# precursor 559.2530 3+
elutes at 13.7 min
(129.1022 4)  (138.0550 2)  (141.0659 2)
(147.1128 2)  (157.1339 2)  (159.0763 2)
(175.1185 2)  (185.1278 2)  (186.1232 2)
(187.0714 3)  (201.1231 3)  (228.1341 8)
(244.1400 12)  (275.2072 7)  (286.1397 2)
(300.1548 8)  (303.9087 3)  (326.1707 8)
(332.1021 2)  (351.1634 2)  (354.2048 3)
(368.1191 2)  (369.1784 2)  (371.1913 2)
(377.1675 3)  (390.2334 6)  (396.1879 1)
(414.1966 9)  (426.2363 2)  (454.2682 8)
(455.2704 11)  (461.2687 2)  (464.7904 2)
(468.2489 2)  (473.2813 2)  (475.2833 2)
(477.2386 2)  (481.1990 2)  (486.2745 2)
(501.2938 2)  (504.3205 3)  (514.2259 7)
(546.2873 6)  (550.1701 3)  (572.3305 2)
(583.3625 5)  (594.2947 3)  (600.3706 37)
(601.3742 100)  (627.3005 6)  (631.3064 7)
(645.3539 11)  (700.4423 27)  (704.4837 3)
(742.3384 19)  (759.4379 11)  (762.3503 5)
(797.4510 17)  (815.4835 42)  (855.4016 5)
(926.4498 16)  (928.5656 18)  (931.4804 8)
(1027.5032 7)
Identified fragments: 129.1022 -> y1-H2O; 147.1128 -> y1; 377.1675 -> y3; 514.2259 -> y4; 550.1701 -> b5; 627.3005 -> y5; 742.3384 -> y6; 926.4498 -> y8; 1027.5032 -> y9
Leading candidate: AM(ox)GC(cam)NVTAIDIHDDK - high, 90%
Modifications: oxidation on M2 and carbamidomethylation on C4; Chemical formula: C67H110N20O26S2; Calculated monoisotopic mass: 1674.7342 Da; Cleavages seen: 8 of 14

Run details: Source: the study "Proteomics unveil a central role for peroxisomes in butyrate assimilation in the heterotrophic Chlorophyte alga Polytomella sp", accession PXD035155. Biological source: Polytomella sp. SAG 198.80. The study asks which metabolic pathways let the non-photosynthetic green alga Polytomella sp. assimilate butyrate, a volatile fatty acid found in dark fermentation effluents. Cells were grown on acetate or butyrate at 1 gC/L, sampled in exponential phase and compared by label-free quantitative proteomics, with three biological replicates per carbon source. The sample: strain: SAG 198.80; material: cells; medium: HBP medium with butyrate (1 gC/L); time: exponential growth phase. Protease used: trypsin. Data acquired on Q Exactive HF.